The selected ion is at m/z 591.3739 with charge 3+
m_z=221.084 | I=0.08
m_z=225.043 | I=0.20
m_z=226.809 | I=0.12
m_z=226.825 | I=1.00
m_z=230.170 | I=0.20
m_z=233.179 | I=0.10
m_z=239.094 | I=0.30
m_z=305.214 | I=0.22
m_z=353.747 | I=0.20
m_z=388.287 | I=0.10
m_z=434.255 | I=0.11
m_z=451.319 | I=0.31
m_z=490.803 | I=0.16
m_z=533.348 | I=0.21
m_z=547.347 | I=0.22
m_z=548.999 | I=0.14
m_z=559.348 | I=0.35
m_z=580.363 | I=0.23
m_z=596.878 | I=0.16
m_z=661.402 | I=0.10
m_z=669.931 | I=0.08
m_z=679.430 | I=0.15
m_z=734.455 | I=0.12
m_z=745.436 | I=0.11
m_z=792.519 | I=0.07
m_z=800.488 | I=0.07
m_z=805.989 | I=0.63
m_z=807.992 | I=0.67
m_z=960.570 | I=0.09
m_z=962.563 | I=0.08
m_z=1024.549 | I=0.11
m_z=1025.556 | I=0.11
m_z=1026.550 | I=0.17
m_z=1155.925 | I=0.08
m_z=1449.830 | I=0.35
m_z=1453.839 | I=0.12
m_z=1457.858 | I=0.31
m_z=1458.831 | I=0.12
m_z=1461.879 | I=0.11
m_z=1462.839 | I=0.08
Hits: {"(+304.21)-EK(+304.21)NLVEK(+304.21)": 0.99}
PTMs: a TMTpro tag on the N-terminus, a TMTpro tag on K2 and a TMTpro tag on K7; Monoisotopic mass: 1771.1025 Da; Mass error: -1.5 ppm; Explained intensity: 22%; Bond coverage: 5 of 6; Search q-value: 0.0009; Species: Bdellovibrio bacteriovorus
Peak labels:
m/z 305.214: intact tag
m/z 434.255: b1
m/z 451.319: y1
m/z 490.803: b3(2+)
m/z 547.347: b4(2+)
m/z 580.363: y2
m/z 596.878: b5(2+)
m/z 661.402: b6(2+)
m/z 669.931: y6(2+)
m/z 679.430: y3
m/z 792.519: y4

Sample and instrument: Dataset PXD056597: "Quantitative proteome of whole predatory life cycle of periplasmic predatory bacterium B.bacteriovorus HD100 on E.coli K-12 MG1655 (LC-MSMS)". The sample originates from Bdellovibrio bacteriovorus HD100. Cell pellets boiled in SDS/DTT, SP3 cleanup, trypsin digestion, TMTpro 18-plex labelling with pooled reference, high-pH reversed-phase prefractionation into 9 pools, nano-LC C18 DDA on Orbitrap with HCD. Experimental condition: strain: HD100 and K-12 MG1655; material: cell pellet; genotype: wild type; medium: Ca/HEPES buffer. Enzyme used for proteolysis: trypsin. Data acquired on Orbitrap Fusion Lumos.